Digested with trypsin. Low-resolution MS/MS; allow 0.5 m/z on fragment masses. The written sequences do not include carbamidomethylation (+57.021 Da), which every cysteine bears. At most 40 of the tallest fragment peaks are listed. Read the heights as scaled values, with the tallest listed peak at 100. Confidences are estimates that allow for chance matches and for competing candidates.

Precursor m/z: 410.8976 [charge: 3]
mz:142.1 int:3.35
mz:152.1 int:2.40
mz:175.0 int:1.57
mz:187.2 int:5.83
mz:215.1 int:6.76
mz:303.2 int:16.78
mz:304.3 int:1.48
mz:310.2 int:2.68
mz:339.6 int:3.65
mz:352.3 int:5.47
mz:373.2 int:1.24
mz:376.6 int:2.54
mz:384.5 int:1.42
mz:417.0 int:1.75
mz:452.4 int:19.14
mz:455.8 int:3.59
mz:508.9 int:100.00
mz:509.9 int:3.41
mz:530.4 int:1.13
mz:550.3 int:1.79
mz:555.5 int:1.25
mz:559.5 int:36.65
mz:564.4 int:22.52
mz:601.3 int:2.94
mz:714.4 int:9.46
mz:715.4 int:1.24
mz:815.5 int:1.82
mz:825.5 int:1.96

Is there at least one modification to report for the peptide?
The answer is no.

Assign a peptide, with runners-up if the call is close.
1. ITASISQINQR | 99%

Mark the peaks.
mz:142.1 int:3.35 [none]
mz:152.1 int:2.40 [y2^2]
mz:175.0 int:1.57 [none]
mz:187.2 int:5.83 [none]
mz:215.1 int:6.76 [b2]
mz:303.2 int:16.78 [y2]
mz:304.3 int:1.48 [none]
mz:310.2 int:2.68 [none]
mz:339.6 int:3.65 [none]
mz:352.3 int:5.47 [none]
mz:373.2 int:1.24 [none]
mz:376.6 int:2.54 [none]
mz:384.5 int:1.42 [none]
mz:417.0 int:1.75 [none]
mz:452.4 int:19.14 [none]
mz:455.8 int:3.59 [b9-H2O^2]
mz:508.9 int:100.00 [y9^2]
mz:509.9 int:3.41 [none]
mz:530.4 int:1.13 [none]
mz:550.3 int:1.79 [none]
mz:555.5 int:1.25 [none]
mz:559.5 int:36.65 [y10^2]
mz:564.4 int:22.52 [none]
mz:601.3 int:2.94 [none]
mz:714.4 int:9.46 [none]
mz:715.4 int:1.24 [none]
mz:815.5 int:1.82 [none]
mz:825.5 int:1.96 [none]

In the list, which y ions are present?
y2, y9 and y10.

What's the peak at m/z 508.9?
Identity of m/z 508.9: y9^2 - the last 9 residues (ASISQINQR), charge 2+.

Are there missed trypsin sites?
None present.

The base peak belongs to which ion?
The peak at m/z 508.9 belongs to y9^2, i.e. the last 9 residues (ASISQINQR), charge 2+.